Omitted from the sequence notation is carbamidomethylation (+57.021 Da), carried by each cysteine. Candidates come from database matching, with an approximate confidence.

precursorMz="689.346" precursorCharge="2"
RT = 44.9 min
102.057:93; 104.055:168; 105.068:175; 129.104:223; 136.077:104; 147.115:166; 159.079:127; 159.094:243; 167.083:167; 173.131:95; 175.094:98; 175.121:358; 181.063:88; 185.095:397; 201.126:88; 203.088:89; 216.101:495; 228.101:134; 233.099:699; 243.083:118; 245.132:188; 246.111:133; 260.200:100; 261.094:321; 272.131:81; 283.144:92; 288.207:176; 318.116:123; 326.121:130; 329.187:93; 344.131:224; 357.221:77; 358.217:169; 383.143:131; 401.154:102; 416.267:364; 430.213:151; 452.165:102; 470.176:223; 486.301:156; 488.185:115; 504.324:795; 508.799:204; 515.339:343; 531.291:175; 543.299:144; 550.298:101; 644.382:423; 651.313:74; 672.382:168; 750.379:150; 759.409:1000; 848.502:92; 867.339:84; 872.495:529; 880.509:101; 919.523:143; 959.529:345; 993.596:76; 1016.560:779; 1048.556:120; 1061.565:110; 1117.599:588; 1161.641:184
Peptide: EMTGSLDEVQIR, 0.99
Formula: C56H96N16O22S | Intensity explained: 53% | Bond coverage: 10 of 11 | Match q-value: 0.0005
Fragment annotation: 102.057 a1, 104.055 imm M, 159.079 int TG, 173.131 int SL-CO, 175.121 y1, 201.126 int SL, 228.101 int TGS-H2O, 233.099 a2, 243.083 b2-H2O, 246.111 int TGS, 261.094 b2, 288.207 y2, 344.131 b3-H2O, 401.154 b4-H2O, 416.267 y3, 488.185 b5-H2O, 515.339 y4, 550.298 y10-H2O^2, 644.382 y5, 759.409 y6, 872.495 y7, 959.529 y8, 1016.560 y9, 1117.599 y10
Looks chimeric with: MADPTIVEEVM(+15.99)K (2+), giving 147.115 y1, 203.088 b2, 318.116 b3, 651.313 y5, 750.379 y6, 1061.565 y9

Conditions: Conditions of this sample: material: bacterial cells; medium: meat simulation medium; time: exponential growth phase. The proteins were cleaved with trypsin. Fragmentation was carried out by HCD, with Q Exactive HF-X as the instrument.